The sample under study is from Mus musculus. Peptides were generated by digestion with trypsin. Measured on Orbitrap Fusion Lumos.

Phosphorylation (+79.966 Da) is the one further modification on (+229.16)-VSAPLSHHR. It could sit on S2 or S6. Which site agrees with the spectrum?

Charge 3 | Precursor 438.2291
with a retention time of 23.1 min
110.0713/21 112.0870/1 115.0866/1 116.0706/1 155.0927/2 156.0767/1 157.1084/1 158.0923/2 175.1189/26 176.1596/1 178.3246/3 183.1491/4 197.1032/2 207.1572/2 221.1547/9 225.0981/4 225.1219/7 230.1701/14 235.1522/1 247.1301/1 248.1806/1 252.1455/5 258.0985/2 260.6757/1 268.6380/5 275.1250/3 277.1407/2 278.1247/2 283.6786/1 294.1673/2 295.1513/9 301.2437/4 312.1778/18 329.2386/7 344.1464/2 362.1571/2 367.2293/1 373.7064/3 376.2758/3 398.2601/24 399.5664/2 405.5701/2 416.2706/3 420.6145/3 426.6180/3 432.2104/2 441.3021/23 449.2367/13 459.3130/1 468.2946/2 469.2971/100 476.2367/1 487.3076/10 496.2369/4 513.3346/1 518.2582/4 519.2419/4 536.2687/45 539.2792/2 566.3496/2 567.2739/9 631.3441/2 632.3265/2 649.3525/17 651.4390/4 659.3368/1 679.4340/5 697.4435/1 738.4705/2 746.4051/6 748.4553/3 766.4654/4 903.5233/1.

Position of the modification: S2. Written out: (+229.16)-VS(+79.97)APLSHHR. y4 at 536.2687, b3 at 567.2739 and y5 at 649.3525 will fit S2 but will not fit S6.

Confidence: confident
Peak identities: 469.2971 (b3-H3PO4), 536.2687 (y4), 175.1189 (y1), 398.2601 (b2-H3PO4), 110.0713 (H immonium), 312.1778 (y2), 649.3525 (y5), 230.1701 (cleaved tag), 449.2367 (y3), 295.1513 (y2-NH3), 567.2739 (b3), 329.2386 (b1), 225.1219 (y3++), 746.4051 (y6), 679.4340 (b5-H3PO4), 268.6380 (y4++), 518.2582 (y4-H2O), 301.2437 (a1), 766.4654 (b6-H3PO4), 496.2369 (b2), 519.2419 (y4-NH3), 225.0981 (internal SH), 275.1250 (internal HH), 373.7064 (y6++), 344.1464 (internal SHH-H2O), 294.1673 (y2-H2O), 158.0923 (y1-NH3), 432.2104 (y3-NH3), 362.1571 (internal SHH), 566.3496 (b4-H3PO4), 539.2792 (a3), 405.5701 (prec-H3PO4+++), 197.1032 (internal SH-CO), 631.3441 (y5-H2O), 632.3265 (y5-NH3), 112.0870 (R-NH3 immonium), 247.1301 (internal HH-CO), 157.1084 (y1-H2O), 903.5233 (b7-H3PO4)